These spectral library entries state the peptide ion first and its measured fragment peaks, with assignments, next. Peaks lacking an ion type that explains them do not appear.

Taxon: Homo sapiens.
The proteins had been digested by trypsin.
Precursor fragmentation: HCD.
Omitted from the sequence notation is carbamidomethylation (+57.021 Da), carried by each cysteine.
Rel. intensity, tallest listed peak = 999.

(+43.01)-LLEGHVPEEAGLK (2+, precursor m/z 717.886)
102.055 52 immonium E
110.071 166 immonium H
129.102 286 a1
130.086 118 y1-NH3
143.117 31 int(GL-CO)
147.112 261 y1
157.097 286 b1
167.093 40 int(GH-CO)
169.133 35 int(VP-CO)
171.112 14 int(GL)
187.070 60 int(EG)
195.088 55 int(GH)
197.128 31 int(VP)
209.139 25 int(HV-CO)
215.139 38 int(LE-CO)
237.134 66 int(HV)
242.149 15 int(AGL)
242.186 39 a2
243.132 65 int(LE)
260.196 73 y2
270.180 215 b2
294.154 76 int(GHV)
300.155 36 int(LEG)
317.217 97 y3
324.130 35 int(EGH)
388.254 153 y4
399.224 56 b3
423.198 58 int(EGHV)
490.263 132 y9²⁺
517.299 77 y5
518.773 138 y10²⁺
565.309 75 a5
574.287 41 y11-H2O²⁺
583.294 176 y11²⁺
593.303 298 b5
597.283 40 int(PEEAGL)
639.837 198 y12²⁺
646.337 26 y6
692.370 284 b6
708.876 31 precursor-H2O²⁺
709.368 386 precursor-NH3²⁺
725.379 26 y7-H2O
743.391 999 y7
842.458 300 y8
979.517 108 y9
1036.538 239 y10
1047.506 41 b9
1118.550 14 b10
1165.581 134 y11
1288.645 28 b12
Conf.: 99%

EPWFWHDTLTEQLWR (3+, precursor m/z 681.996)
110.072 48 immonium H
120.081 46 immonium F
159.092 689 immonium W
175.119 346 y1
197.129 48 int(TL-H2O)
203.103 71 int(TE-CO)
209.092 202 b2-H2O
213.089 40 int(TE-H2O)
215.141 29 int(TL)
231.099 204 int(TE)
253.094 42 int(HD)
324.148 195 int(WH)
359.154 57 int(TEQ)
361.200 784 y2
395.172 862 b3-H2O
474.283 520 y3
542.242 160 b4-H2O
584.335 80 y4-H2O
602.342 999 y4
731.383 550 y5
814.420 61 y6-H2O
832.434 872 y6
945.515 94 y7
1194.538 237 b9-H2O
Conf.: 99%